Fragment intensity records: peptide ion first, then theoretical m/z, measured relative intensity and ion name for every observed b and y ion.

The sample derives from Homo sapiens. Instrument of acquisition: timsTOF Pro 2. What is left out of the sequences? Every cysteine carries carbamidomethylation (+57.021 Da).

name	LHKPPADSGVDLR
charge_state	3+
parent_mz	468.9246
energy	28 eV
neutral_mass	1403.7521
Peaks
251.150(341) <b2>
288.203(654) <y2>
322.698(735) <b6^2>
380.211(486) <b7^2>
403.230(298) <y3>
465.238(447) <y9^2>
476.298(72) <b4>
502.298(43) <y4>
513.764(644) <y10^2>
559.285(428) <b11^2>
559.320(1000) <y5>
577.812(519) <y11^2>
644.388(236) <b6>
646.341(433) <y12^2>
646.352(461) <y6>
759.415(101) <b7>
761.379(572) <y7>
832.416(260) <y8>
903.468(168) <b9>
929.469(308) <y9>
1026.521(336) <y10>
1117.564(115) <b11>

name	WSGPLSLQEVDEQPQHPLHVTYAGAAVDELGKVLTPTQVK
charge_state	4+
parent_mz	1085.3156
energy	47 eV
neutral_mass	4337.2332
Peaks
535.832(924) <y10^2>
541.277(219) <b5>
572.340(628) <y5>
592.374(867) <y11^2>
656.895(676) <y12^2>
673.388(409) <y6>
741.393(609) <b7>
786.472(86) <y7>
869.452(905) <b8>
885.540(486) <y8>
1031.065(619) <y20^2>
1070.657(305) <y10>
1097.563(95) <b10>
1183.741(1000) <y11>
1212.589(467) <b11>
1271.622(609) <b22^2>
1435.282(619) <y27^2>

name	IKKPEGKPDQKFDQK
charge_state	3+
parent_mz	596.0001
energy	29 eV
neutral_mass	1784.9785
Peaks
242.186(907) <b2>
275.171(712) <y2>
370.281(695) <b3>
537.267(602) <y4>
596.377(508) <b5>
653.398(500) <b6>
660.333(729) <y11^2>
665.362(687) <y5>
708.859(856) <y12^2>
756.414(687) <b13^2>
772.907(1000) <y13^2>
820.444(508) <b14^2>
836.954(449) <y14^2>
993.573(237) <b9>
1005.500(576) <y8>

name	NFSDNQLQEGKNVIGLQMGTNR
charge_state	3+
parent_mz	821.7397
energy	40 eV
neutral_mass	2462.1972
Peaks
262.119(138) <b2>
289.162(91) <y2>
289.639(83) <y5^2>
349.151(70) <b3>
353.669(141) <y6^2>
390.210(88) <y3>
410.211(92) <y7^2>
438.721(65) <y8^2>
447.231(360) <y4>
464.178(93) <b4>
495.263(88) <y9^2>
544.798(69) <y10^2>
578.221(119) <b5>
578.271(374) <y5>
631.294(115) <b11^2>
665.867(119) <y12^2>
688.315(260) <b12^2>
694.377(216) <y13^2>
706.279(113) <b6>
706.330(416) <y6>
737.850(119) <b13^2>
758.899(118) <y14^2>
794.392(83) <b14^2>
819.363(240) <b7>
819.414(244) <y7>
822.902(51) <b15^2>
822.928(213) <y15^2>
876.436(1000) <y8>
879.444(196) <b16^2>
879.470(315) <y16^2>
943.474(215) <b17^2>
943.499(161) <y17^2>
947.422(110) <b8>
989.520(643) <y9>
1000.521(210) <y18^2>
1008.994(96) <b18^2>
1037.505(72) <b19^2>
1058.034(207) <y19^2>
1076.464(83) <b9>
1088.588(143) <y10>
1101.550(821) <y20^2>
1133.486(25) <b10>
1175.084(60) <y21^2>
1202.631(111) <y11>
1261.581(140) <b11>
1330.726(63) <y12>
1375.624(14) <b12>
1387.747(27) <y13>
1474.692(62) <b13>
1516.790(47) <y14>
1587.776(43) <b14>
1644.798(36) <b15>
1644.849(47) <y15>

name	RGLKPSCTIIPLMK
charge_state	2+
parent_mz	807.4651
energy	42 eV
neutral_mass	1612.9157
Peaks
278.153(978) <y2>
488.290(971) <y4>
601.374(397) <y5>
799.424(448) <b7>
815.506(397) <y7>
900.472(1000) <b8>
1013.556(478) <b9>
1126.640(654) <b10>
1159.621(243) <y10>
1336.777(221) <b12>
1467.817(140) <b13>

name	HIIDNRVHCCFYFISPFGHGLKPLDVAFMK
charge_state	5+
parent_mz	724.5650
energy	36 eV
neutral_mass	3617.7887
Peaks
479.261(575) <b4>
496.259(433) <y4>
595.327(638) <y5>
710.354(390) <y6>
726.835(1000) <b11^2>
780.424(887) <y14^2>
808.366(624) <b12^2>
872.466(787) <y16^2>
881.901(397) <b13^2>
1218.692(199) <y11>
1229.570(447) <b20^2>

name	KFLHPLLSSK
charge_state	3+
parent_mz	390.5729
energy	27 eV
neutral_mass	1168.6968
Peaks
234.145(732) <y2>
321.177(661) <y3>
391.232(1000) <y7^2>
434.261(804) <y4>
526.314(634) <b4>
547.345(616) <y5>
644.398(554) <y6>
781.457(473) <y7>

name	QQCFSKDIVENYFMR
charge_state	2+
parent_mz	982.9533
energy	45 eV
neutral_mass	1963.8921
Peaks
257.124(719) <b2>
417.155(458) <b3>
453.228(479) <y3>
564.224(760) <b4>
616.291(479) <y4>
730.334(719) <y5>
779.350(1000) <b6>
859.377(469) <y6>
958.445(573) <y7>
1071.529(469) <y8>
1106.530(458) <b9>
1186.556(250) <y9>
1235.573(688) <b10>
1314.651(469) <y10>
1401.683(854) <y11>
1548.752(552) <y12>

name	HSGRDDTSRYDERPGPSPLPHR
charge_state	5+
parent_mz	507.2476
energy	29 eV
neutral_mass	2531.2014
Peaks
310.187(851) <y5^2>
409.231(876) <y3>
479.267(1000) <y9^2>
522.315(504) <y4>
553.248(380) <b5>
619.367(818) <y5>
621.839(703) <y11^2>
645.777(711) <b11^2>
668.275(463) <b6>
760.884(735) <y13^2>
788.348(562) <b13^2>
803.452(620) <y7>

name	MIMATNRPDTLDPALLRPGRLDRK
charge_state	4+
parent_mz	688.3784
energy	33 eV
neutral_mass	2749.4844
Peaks
245.132(516) <b2>
303.214(1000) <y2>
376.172(548) <b3>
555.846(389) <y9^2>
687.426(357) <y5>
696.433(532) <y12^2>
728.850(627) <b13^2>
810.489(690) <y14^2>
967.053(492) <y17^2>
1030.481(683) <b9>
1131.529(286) <b10>
1359.640(175) <b12>

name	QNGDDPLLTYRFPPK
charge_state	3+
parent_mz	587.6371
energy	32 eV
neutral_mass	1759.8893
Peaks
244.166(555) <y2>
341.218(412) <y3>
511.295(857) <y8^2>
530.184(639) <b5>
616.364(1000) <y10^2>
644.388(689) <y5>
807.451(588) <y6>
908.499(202) <y7>
1134.667(445) <y9>